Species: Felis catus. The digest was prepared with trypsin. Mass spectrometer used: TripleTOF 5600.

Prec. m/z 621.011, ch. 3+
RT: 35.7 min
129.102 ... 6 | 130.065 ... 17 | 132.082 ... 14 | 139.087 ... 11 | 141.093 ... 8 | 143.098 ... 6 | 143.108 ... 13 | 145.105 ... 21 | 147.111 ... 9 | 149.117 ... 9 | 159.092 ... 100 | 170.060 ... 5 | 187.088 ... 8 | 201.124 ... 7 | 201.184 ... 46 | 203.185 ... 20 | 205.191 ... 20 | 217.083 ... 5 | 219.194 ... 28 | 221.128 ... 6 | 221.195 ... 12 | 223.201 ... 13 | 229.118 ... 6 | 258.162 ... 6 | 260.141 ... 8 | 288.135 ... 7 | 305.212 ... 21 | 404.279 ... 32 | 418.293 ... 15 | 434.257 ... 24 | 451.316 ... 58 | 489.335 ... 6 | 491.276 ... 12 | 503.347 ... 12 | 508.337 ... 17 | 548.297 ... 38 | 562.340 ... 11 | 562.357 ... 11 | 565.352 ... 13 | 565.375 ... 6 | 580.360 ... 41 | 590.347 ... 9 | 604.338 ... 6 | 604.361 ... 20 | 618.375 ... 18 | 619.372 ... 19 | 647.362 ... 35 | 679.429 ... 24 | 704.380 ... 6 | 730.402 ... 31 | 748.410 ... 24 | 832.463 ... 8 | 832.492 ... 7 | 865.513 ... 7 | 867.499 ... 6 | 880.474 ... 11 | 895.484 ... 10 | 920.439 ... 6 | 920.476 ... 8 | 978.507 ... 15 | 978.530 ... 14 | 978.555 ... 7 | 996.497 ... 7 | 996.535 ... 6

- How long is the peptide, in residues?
  Length: 11 residues.

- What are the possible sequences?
  (itraq8)-EGGVTFTWVEK(itraq8), 0.99

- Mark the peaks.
  y1 451.316; y2 580.360; y3 679.429; y4 865.513; b1 434.257; b2 491.276; b3 548.297; b4 647.362; b5 748.410; b6 895.484; b7 996.535; y2-H2O 562.357; b5-H2O 730.402; b7-H2O 978.530; a4 619.372; int VT 201.124; int VE 229.118; int TW-CO 260.141; int TW 288.135; imm(W) 159.092; cleaved tag 305.212

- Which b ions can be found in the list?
  b1, b2, b3, b4, b5, b6 and b7.

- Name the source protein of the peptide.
  Signal transducer and activator of transcription (STAT3, A0ABI7ZCK2), residues 616 to 626.

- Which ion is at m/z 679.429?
  What appears at m/z 679.429 is y3, namely the last 3 residues (VEK), charge 1+.

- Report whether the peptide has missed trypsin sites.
  There are none.